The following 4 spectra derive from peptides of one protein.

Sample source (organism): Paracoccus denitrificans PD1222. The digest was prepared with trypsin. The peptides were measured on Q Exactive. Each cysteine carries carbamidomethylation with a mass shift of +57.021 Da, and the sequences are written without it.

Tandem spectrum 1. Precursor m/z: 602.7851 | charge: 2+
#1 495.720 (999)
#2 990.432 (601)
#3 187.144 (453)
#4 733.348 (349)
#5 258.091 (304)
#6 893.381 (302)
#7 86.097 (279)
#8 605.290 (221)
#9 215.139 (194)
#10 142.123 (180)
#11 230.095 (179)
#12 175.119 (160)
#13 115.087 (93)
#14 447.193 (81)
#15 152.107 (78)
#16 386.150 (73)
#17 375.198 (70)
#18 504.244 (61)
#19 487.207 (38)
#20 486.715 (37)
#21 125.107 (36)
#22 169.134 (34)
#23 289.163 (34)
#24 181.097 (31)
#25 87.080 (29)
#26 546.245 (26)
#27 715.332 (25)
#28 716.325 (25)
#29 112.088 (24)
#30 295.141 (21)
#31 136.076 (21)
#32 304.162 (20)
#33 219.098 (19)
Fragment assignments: imm L/I 86.10; imm R-NH3 112.09; y1 175.12; a2 187.14; b2 215.14; int PC-CO 230.10; int PC 258.09; y2 304.16; y3 375.20; int PCQ 386.15; y7++ 447.19; y8-H2O++ 486.72; y8++ 495.72; y4 504.24; y9++ 546.25; y5 605.29; y6-H2O 715.33; y6-NH3 716.33; y6 733.35; y7 893.38; y8 990.43
Leading candidate: LTPCQTEAER
Probability: 0.99

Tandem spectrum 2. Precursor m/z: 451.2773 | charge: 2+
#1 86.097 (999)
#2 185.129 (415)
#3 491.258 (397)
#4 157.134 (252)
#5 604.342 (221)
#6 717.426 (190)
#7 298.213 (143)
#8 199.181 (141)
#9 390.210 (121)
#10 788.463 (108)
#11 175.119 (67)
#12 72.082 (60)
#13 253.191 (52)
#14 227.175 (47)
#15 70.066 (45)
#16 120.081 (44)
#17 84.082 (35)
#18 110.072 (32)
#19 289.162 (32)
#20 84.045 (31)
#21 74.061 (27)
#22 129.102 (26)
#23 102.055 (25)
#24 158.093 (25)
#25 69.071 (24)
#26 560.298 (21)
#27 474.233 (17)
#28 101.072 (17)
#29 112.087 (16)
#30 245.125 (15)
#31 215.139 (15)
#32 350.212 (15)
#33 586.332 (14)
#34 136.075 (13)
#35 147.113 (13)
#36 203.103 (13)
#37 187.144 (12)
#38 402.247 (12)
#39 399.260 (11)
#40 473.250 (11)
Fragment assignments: imm T 74.06; imm L/I 86.10; imm R-NH3 112.09; a2 157.13; y1-NH3 158.09; y1 175.12; b2 185.13; int IT-CO 187.14; int LI-CO 199.18; int IT 215.14; int LI 227.18; y2-NH3 245.13; b3 298.21; y7-H2O++ 350.21; y4 390.21; int ALIT 399.26; y5-H2O 473.25; y5-NH3 474.23; y5 491.26; y6-H2O 586.33; y6 604.34; y7 717.43; y8 788.46
Leading candidate: IALITGASR
Probability: 0.99

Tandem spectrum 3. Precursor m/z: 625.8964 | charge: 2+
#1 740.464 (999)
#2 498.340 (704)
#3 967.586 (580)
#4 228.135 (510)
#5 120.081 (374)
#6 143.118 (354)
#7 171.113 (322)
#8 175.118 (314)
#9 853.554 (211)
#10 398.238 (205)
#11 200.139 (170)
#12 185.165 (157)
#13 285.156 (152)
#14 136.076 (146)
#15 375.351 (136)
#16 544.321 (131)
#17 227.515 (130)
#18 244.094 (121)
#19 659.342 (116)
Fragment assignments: a2 143.12; b2 171.11; y1 175.12; int IN-CO 200.14; int IN 228.14; b4 398.24; y4 498.34; y6 740.46; y7 853.55; y8 967.59
Leading candidate: GLINLIEPLLR
Probability: 0.99

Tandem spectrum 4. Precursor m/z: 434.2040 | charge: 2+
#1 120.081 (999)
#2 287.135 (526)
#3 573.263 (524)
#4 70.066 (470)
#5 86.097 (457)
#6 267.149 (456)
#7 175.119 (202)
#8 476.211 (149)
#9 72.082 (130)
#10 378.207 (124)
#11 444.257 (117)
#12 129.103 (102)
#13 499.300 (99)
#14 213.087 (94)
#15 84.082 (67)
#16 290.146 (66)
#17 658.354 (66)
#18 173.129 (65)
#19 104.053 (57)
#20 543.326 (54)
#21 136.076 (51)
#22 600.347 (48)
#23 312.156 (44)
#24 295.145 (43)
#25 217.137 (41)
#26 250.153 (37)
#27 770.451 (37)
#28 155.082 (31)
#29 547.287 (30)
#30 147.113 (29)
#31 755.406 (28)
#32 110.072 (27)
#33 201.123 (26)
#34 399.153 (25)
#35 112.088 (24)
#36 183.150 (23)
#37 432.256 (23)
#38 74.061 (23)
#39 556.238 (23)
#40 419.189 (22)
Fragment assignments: imm P 70.07; imm R-NH3 112.09; imm F 120.08; int PG 155.08; y1 175.12; a2 267.15; y5++ 287.14; y2 290.15; b2 295.15; int PGED 399.15; y3 419.19; y4 476.21; y5-NH3 556.24; y5 573.26
Leading candidate: FFPGEDR
Probability: 0.99

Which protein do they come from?
Short-chain dehydrogenase/reductase SDR (Pden_3714, A1B8D7).

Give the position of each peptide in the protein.
IALITGASR (26-34), GLINLIEPLLR (139-149), FFPGEDR (212-218), LTPCQTEAER (221-230).

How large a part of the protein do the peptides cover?
37 of 236 residues (16%).